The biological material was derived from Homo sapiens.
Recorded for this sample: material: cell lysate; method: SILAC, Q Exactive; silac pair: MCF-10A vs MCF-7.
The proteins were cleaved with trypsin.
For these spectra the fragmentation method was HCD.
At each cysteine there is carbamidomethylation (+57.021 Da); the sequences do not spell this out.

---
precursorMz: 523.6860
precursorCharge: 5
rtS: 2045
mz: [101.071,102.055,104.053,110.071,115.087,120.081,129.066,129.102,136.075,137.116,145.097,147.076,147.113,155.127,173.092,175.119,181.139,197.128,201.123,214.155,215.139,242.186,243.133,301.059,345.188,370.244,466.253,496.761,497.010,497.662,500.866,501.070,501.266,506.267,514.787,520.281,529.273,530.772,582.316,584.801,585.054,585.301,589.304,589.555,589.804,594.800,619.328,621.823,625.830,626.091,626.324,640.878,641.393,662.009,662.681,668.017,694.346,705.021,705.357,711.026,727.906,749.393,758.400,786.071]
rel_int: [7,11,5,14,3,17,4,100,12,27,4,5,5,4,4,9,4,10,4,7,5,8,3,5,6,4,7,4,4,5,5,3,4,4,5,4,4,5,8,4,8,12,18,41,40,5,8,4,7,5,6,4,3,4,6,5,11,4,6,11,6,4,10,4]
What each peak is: 175.119 is y1 +R; 345.188 is y5++; 466.253 is y7++ +LE; 530.772 is y8++ +E; 594.800 is y9++ +Q; 694.346 is y11++ +AQ; 758.400 is y12++ +K; 582.316 is y14+++ +TK; 668.017 is y16+++ +EQ; 711.026 is y17+++ +E; 500.866 is y20^5 +KQI; 242.186 is b2 +LK; 370.244 is b3 +Q; 749.393 is y12-H2O++; 101.071 is immonium Q; 102.055 is immonium E; 501.070 is y20^5 iso1; 501.266 is y20^5 iso2
Possible sequences:
  LKQIEEQTKKAQQELEEQTRR with an M+1 precursor [0.90]
Modifications: none
Explained intensity: 21%
Bonds covered: 13 of 20
Neutral mass: 2613.394 Da (M+1 peak)